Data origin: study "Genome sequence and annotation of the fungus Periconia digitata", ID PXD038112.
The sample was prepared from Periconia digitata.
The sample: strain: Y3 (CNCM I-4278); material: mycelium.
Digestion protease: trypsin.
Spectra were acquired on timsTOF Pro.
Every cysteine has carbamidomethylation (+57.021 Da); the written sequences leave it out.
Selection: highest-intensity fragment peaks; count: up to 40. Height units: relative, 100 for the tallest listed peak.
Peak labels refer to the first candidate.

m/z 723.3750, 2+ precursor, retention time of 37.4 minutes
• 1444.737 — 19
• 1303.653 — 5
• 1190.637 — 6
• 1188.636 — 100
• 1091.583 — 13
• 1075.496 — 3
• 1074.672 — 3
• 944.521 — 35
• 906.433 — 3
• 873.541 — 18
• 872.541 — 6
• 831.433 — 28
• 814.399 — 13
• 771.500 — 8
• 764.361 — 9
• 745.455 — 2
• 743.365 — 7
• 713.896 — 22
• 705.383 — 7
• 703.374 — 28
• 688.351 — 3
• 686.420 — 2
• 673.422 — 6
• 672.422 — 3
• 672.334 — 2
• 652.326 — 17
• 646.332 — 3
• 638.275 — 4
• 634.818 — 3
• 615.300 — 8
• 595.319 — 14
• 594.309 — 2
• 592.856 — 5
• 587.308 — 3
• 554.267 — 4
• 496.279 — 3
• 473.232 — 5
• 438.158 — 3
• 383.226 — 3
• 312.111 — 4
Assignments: y11++ = 652.326 | y6 = 703.374 | b7 = 743.365 | y7-NH3 = 814.399 | y7 = 831.433 | b8 = 906.433 | y8 = 944.521 | y9 = 1091.583 | y10 = 1188.636 | y11 = 1303.653
First choice: AADPFLQYSILAH - almost certain
Modifications: none | Molecular formula: C68H100N16O19 | Precursor mass error: +0.3 ppm | Matched intensity: 58% | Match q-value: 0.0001 | From protein: Steroid 5-alpha reductase C-terminal domain-containing protein (PDIGIT_LOCUS2726, A0A9W4U6G8) | Protein's organism: Periconia digitata | Neutral mass: 1444.735 Da | Cleavage: one end was not made by the enzyme | Residues whose order the peaks leave open: S9-H13